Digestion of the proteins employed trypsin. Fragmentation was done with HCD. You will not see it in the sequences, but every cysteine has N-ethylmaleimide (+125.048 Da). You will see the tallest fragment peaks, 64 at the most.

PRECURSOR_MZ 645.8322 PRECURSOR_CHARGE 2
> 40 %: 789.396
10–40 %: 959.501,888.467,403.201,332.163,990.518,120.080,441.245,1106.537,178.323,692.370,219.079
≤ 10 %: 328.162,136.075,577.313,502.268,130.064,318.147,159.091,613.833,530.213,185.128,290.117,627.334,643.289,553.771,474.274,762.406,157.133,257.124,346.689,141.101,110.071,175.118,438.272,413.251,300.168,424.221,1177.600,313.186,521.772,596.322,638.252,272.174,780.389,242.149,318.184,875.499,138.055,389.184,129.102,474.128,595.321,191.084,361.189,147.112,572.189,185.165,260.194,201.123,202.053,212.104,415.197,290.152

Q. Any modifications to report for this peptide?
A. Yes (oxidation on M3).

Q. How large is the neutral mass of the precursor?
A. Neutral mass: 1289.650 Da; formula: (m/z − 1.00728) × 2.

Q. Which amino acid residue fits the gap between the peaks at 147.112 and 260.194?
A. The observed gap, 113.082, agrees with the residue mass of leucine or isoleucine (L/I), 113.084.

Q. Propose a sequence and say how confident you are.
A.
#1 LAM[+15.9949]AVPDMWIK | 99%

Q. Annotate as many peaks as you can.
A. 129.102 y1-H2O, 147.112 y1, 157.133 a2, 159.091 imm W, 185.128 b2, 191.084 int. AM[+15.9949]-CO, 219.079 int. AM[+15.9949], 260.194 y2, 290.117 int. AM[+15.9949]A, 318.147 int. M[+15.9949]AV, 332.163 b3, 389.184 int. AM[+15.9949]AV, 403.201 b4, 438.272 b5-CH4SO, 474.274 a5, 502.268 b5, 521.772 y9-CH4SO++, 553.771 y9++, 577.313 y4, 613.833 parent-CH4SO++, 643.289 int. PDMWI, 789.396 y6, 888.467 y7, 959.501 y8, 1106.537 y9
Probably mixed in: LWDLNTGLTTR (2+), giving 175.118 y1, 300.168 b2, 415.197 b3, 762.406 y7, 875.499 y8, 990.518 y9